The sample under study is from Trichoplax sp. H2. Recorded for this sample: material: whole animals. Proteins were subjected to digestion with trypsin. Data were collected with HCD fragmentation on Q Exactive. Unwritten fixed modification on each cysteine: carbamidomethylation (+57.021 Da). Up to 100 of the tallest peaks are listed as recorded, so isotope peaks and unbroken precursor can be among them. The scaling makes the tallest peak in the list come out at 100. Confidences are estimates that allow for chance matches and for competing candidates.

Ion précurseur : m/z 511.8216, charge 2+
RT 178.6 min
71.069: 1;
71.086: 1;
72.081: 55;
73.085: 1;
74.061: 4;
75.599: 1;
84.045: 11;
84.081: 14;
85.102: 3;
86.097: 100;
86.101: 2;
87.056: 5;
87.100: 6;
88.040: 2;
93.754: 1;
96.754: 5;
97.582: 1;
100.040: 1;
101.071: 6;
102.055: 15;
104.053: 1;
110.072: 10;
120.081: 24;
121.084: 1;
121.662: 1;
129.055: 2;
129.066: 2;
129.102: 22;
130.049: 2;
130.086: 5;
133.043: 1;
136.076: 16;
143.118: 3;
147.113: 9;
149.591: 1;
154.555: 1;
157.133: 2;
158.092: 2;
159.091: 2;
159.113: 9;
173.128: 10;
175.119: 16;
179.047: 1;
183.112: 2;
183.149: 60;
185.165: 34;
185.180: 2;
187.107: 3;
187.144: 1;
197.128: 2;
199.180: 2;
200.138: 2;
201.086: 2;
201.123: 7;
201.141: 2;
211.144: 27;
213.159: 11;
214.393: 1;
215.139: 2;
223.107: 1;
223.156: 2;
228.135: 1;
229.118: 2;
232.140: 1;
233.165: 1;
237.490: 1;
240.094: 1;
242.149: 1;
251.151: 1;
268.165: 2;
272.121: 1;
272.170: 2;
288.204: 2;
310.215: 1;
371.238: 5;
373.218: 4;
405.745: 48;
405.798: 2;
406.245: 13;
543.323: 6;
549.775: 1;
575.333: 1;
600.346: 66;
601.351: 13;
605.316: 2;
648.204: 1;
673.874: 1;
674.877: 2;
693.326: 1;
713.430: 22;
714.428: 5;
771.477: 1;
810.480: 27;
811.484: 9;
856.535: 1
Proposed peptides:
- VLPLGGITPR [0.99]
Chemical formula: C47H83N13O12
Error: +0.2 ppm
Share of listed intensity explained: 68%
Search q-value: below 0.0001
Protein: NOA1/YqeH-like C-terminal domain-containing protein (TRIADDRAFT_60700, B3S951)
Observed mass: 1021.629 Da
Order not fixed by the main ion series: V1-L2, G6-I7
Fragment annotation:
72.081 Imm-V
73.085 Imm-V isotope
74.061 Imm-T
86.097 Imm-L/I
87.100 Imm-L/I isotope
158.092 y1-NH3
175.119 y1
183.149 internal-LP-CO
185.165 a2
187.144 internal-IT-CO
197.128 internal-IT-H2O
211.144 internal-LP
213.159 b2
215.139 internal-IT
228.135 internal-LGG
268.165 internal-PLG
272.170 y2
310.215 b3
373.218 y3
405.745 y8++
406.245 y8++ isotope
543.323 y5
600.346 y6
601.351 y6 isotope
713.430 y7
714.428 y7 isotope
810.480 y8
811.484 y8 isotope